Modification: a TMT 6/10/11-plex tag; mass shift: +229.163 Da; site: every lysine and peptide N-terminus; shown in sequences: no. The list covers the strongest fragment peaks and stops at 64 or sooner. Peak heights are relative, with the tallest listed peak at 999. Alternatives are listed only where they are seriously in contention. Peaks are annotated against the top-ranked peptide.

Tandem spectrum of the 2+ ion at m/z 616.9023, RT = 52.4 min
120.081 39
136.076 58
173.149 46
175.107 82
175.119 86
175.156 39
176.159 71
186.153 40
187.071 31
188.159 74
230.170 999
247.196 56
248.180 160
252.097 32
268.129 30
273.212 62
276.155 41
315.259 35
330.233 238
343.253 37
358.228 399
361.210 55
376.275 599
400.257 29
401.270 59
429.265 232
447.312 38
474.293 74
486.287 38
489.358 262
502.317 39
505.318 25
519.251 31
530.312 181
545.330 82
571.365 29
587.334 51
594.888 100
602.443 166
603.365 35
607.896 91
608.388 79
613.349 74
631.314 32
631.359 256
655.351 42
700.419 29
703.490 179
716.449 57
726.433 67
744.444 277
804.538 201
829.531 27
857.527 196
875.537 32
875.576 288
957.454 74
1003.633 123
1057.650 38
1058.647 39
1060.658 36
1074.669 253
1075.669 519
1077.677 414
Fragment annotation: tag ion (230.170), a1 (330.233), b1 (358.228), y1 (376.275), a2 (401.270), b2 (429.265), y2 (489.358), a3 (502.317), b3 (530.312), y3 (602.443), a4 (603.365), precursor-H2O 2+ (607.896), precursor-NH3 2+ (608.388), b4-H2O (613.349), b4 (631.359), y4 (703.490), a5 (716.449), b5-H2O (726.433), b5 (744.444), y5 (804.538), a6 (829.531), b6 (857.527), y6 (875.576)
Proposed sequence: QATTLLK
Confidence in the match: confident, 99%
Molecular formula: C50[13C]8H103N11[15N]2O15
Cleavages seen: 6 of 6
Organism: Drosophila melanogaster
Neutral mass: 1231.790 Da
Stretches of unproven order: none

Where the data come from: Derived from Drosophila melanogaster. Digest: trypsin. Measured on Orbitrap Fusion (HCD).